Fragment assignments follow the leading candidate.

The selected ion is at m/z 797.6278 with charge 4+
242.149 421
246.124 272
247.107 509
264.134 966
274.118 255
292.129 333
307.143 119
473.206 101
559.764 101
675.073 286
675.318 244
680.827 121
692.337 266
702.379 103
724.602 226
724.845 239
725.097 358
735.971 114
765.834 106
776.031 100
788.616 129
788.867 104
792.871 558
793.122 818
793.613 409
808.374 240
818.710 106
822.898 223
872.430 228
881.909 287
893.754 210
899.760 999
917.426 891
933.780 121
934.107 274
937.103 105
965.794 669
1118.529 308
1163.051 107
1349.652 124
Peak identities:
y22 3+: 899.76
a2: 264.13
p-NH3 4+: 793.12
y24 3+: 965.79
p-H2O 4+: 792.87
QL internal: 242.15
b2: 292.13
y9: 1118.53
b2-H2O: 274.12
y2: 307.14
y19 2+: 1163.05
y9 2+: 559.76
b4-NH3: 473.21
Proposed peptides: {"QYPTPFQLQC[+57.0215]HIESTHTPHEFSTIC[+57.0215]K picked at isotope +1": "tentative, 60%"}
Precursor neutral mass: 3186.482 Da (M+1 peak)

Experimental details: The biological material was derived from Homo sapiens. Sample details: strain: U2OS; treatment: hydroxyurea; time: 2 h; extract: His10-SUMO-2 conjugate purification (denaturing). Enzyme used for proteolysis: trypsin. Fragmentation by HCD.